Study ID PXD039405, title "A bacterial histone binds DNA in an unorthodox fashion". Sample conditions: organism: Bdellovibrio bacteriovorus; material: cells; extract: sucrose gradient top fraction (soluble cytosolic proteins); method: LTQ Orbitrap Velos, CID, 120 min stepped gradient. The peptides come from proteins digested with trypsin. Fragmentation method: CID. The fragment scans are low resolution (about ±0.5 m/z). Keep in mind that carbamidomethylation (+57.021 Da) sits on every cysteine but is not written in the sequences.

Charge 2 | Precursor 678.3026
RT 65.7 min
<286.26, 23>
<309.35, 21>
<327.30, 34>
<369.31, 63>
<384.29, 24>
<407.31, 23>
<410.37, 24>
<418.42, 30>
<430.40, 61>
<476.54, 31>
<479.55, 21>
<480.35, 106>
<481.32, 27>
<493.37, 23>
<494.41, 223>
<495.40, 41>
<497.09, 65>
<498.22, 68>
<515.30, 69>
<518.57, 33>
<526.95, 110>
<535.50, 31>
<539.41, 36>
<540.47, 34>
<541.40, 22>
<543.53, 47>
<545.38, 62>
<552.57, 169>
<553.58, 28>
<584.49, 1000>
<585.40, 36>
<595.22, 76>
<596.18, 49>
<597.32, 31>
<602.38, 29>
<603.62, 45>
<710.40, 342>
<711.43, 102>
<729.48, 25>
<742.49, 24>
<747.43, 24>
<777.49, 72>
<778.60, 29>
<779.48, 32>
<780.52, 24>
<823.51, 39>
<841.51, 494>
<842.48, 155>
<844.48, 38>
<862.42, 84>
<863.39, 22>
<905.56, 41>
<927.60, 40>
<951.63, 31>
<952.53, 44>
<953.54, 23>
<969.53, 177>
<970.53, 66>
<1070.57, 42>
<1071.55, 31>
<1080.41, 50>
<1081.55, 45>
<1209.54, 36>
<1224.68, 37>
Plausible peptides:
1) MGPTQMTDSM(ox)IK, confident, 99%
Modifications: oxidation on M10; Intensity explained: 68%; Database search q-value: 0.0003
Identified fragments: y3 (407.31); y4 (494.41); y6 (710.40); y7 (841.51); y8 (969.53); y9 (1070.57); y10 2+ (584.49); y11 (1224.68); b3 (286.26); b5 (515.30); b7 (747.43); b8 (862.42); b11 (1209.54); y7-H2O (823.51); y8-NH3 (952.53); y9-H2O 2+ (526.95); b4-H2O (369.31); b5-NH3 (498.22); b8-H2O (844.48); y4 13C (495.40); y6 13C (711.43); y7 13C (842.48); b8 13C (863.39); y8-NH3 13C (953.54); y8 13C (970.53); y9 13C (1071.55)